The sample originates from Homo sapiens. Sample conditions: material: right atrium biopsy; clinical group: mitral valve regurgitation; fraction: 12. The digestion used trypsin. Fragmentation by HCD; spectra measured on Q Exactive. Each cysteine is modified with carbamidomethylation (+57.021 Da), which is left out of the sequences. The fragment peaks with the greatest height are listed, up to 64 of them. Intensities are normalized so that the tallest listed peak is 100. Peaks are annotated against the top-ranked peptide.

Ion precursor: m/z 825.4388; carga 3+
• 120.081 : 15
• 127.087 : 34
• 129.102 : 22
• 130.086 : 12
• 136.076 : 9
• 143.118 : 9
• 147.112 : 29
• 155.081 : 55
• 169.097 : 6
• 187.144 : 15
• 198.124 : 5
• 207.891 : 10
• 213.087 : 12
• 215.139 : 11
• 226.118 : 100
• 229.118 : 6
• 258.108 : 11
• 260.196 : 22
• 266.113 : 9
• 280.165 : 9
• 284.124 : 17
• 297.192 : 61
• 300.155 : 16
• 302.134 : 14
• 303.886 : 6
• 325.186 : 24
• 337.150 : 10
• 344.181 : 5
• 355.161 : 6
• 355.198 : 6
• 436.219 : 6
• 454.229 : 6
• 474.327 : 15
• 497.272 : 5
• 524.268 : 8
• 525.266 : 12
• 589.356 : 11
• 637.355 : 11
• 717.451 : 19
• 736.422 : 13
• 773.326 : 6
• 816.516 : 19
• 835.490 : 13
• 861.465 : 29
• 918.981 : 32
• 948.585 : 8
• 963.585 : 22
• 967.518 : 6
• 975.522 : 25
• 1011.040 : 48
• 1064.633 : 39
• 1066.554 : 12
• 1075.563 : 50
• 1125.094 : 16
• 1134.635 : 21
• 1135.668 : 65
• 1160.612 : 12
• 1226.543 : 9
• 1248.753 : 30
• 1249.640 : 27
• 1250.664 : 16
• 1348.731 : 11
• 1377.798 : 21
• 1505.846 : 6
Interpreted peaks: 147.112 [y1], 260.196 [y2], 187.144 [y3++], 474.327 [y4], 589.356 [y5], 717.451 [y6], 816.516 [y7], 963.585 [y8], 1064.633 [y9], 1135.668 [y10], 1248.753 [y11], 1377.798 [y12], 1505.846 [y13], 861.465 [y15++], 918.981 [y16++], 975.522 [y17++], 1011.040 [y18++], 1075.563 [y19++], 1125.094 [y20++], 1160.612 [y21++], 155.081 [b2], 226.118 [b3], 325.186 [b4], 454.229 [b5], 525.266 [b6], 1226.543 [b12], 129.102 [y1-H2O], 130.086 [y1-NH3], 1066.554 [y19-H2O++], 436.219 [b5-H2O], 127.087 [a2], 198.124 [a3], 297.192 [a4], 497.272 [a6], 169.097 [int PA], 215.139 [int TI], 229.118 [int VE], 258.108 [int EQ], 300.155 [int AVE], 120.081 [Imm-F]
First choice: GPAVEALDSEQEIATFVKDTILK
Confidence: very high, 99%
PTMs: none
Monoisotopic mass: 2473.2952 Da
Bonds covered: 20 of 22
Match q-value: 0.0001
Source protein: Titin (TTN, Q8WZ42)
Location: 3742-3764
Precursor neutral mass: 2473.295 Da
Residues the ladder does not order: G1-P2, S9-E10